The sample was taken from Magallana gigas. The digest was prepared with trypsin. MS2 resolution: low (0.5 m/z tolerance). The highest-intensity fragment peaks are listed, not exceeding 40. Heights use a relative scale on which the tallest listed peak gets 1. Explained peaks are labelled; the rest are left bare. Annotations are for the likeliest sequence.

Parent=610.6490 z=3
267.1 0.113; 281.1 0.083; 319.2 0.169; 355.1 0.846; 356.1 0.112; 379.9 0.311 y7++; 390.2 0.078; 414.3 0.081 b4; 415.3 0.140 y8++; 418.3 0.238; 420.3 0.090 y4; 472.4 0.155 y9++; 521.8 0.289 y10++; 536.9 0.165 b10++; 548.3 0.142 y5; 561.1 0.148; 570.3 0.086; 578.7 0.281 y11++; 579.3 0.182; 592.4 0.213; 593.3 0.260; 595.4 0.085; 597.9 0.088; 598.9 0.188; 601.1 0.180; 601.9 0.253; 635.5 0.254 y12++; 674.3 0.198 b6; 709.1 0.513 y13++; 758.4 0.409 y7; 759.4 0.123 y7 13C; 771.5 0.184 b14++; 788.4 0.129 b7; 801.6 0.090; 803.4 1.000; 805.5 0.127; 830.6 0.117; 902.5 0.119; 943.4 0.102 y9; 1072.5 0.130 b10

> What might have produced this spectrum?
GENIFLNVNAPLQMGGR
How sure: confident, 99%